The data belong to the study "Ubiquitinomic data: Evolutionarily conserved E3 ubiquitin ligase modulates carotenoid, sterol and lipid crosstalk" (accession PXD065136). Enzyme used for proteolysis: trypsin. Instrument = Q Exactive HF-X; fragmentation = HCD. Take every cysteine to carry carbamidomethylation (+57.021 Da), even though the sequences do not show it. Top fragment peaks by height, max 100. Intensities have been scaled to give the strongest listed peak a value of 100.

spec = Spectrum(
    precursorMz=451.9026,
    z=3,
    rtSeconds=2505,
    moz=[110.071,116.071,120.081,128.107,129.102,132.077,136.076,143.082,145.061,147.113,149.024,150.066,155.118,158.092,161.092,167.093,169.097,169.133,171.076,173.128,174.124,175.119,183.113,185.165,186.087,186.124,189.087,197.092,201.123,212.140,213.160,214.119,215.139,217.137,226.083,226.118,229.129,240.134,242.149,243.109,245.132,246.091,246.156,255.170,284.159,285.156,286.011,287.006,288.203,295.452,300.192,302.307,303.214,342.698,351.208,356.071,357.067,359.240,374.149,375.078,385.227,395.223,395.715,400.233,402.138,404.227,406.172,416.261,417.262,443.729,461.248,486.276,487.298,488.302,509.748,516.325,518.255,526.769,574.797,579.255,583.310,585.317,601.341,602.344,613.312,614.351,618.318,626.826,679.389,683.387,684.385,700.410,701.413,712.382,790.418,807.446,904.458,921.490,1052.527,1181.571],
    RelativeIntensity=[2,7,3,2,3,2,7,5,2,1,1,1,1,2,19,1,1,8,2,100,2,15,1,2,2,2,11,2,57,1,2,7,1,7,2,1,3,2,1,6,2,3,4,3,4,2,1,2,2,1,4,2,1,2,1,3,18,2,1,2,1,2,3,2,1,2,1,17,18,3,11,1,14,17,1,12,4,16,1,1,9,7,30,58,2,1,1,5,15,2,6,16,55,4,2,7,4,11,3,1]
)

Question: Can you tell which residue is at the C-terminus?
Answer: Arginine [R].

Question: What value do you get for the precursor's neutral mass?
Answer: The value is 1352.686 Da, the product of (m/z − 1.00728) and 3.

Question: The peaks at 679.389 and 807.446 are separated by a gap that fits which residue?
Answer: The gap is 128.057, which matches glutamine (Q), residue mass 128.059.

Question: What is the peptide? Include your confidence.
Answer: TSLMNQYVNKR
Conf.: very strong, 99%

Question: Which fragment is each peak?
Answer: y1 +R = 175.119, y2 +K = 303.214, y4 +VN = 516.325, y5 +Y = 679.389, y6 +Q = 807.446, y6²⁺ = 404.227, y7 +N = 921.490, y7²⁺ = 461.248, y8 +M = 1052.527, y8²⁺ = 526.769, y9²⁺ +L = 583.310, y10²⁺ +S = 626.826, b2 +TS = 189.087, y1-NH3 = 158.092, y3-NH3 = 400.233, y6-NH3 = 790.418, y6-NH3²⁺ = 395.715, y7-NH3 = 904.458, y8-NH3²⁺ = 518.255, y9-NH3²⁺ = 574.797, y10-NH3²⁺ = 618.318, b2-H2O = 171.076, b3-H2O = 284.159, a2 = 161.092, internal MNQ = 374.149, internal NQY = 406.172, Y immonium = 136.076
Apparently also in the isolation window: SLVNAGLAR (2+, m/z 450.77): b2 = 201.123, y2 = 246.156, b3 = 300.192, y3 = 359.240, y4 = 416.261, y5 = 487.298, y6 = 601.341, y7 = 700.410